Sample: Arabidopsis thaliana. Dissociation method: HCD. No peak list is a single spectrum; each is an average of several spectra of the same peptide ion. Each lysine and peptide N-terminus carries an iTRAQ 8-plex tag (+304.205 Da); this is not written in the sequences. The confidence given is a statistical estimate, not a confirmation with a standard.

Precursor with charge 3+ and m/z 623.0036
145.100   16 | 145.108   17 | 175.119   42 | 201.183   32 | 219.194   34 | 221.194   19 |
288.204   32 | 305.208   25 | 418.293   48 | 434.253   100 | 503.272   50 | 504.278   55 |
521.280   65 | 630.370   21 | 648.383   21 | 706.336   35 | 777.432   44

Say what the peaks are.
175.119 = y1; 288.204 = y2; 504.278 = y4; 706.336 = y6; 418.293 = b1; 648.383 = b3; 777.432 = b4; 630.370 = b3-H2O; 305.208 = intact tag

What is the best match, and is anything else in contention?
LETEISALSDSELR (prob. 0.99)

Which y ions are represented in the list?
y1, y2, y4 and y6.

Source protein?
Protein translocase subunit SECA1, chloroplastic (SECA1, Q9SYI0), residues 105 to 118.